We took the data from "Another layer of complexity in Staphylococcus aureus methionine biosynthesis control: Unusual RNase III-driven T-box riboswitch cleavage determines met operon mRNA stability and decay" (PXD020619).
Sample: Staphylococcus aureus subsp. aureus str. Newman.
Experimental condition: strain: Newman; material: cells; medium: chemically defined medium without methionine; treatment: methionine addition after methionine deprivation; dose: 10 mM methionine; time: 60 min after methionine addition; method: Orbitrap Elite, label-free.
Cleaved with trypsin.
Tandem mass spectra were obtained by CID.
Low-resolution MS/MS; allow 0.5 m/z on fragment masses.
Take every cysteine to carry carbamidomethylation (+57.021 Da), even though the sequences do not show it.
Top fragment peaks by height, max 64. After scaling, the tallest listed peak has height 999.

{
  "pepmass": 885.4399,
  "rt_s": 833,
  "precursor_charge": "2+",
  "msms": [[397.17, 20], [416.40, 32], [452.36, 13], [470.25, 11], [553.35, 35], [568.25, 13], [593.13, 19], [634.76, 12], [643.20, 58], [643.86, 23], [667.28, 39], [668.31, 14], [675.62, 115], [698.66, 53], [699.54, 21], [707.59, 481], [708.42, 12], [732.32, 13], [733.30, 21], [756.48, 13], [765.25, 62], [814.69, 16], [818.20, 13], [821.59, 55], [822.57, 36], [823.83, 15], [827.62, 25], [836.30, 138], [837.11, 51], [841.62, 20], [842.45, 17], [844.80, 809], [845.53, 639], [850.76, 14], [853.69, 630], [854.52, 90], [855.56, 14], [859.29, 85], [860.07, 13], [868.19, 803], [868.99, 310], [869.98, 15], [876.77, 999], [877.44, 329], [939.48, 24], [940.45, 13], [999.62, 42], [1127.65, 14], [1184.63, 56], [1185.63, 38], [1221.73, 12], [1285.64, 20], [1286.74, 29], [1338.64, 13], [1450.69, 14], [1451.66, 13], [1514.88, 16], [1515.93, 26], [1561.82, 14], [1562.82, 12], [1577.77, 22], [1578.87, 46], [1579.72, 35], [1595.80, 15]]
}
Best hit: QIDGATGQNAM(+15.99)NHIKR (99%)
PTMs: oxidation on M11
Chemical formula: C71H120N26O25S
Calculated monoisotopic mass: 1768.8639 Da
Precursor error: +0.8 ppm
Intensity explained: 29%
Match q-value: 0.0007
Peak assignments: 416.40 -> y3, 553.35 -> y4, 667.28 -> y5, 999.62 -> y8, 1184.63 -> y10, 1285.64 -> y11, 707.59 -> y13^2, 821.59 -> y15^2, 939.48 -> b10-NH3, 1577.77 -> b15-H2O, 1578.87 -> b15-NH3, 876.77 -> prec-H2O^2, 668.31 -> y5 iso1, 940.45 -> b10-NH3 iso1, 1185.63 -> y10 iso1, 1579.72 -> b15-NH3 iso1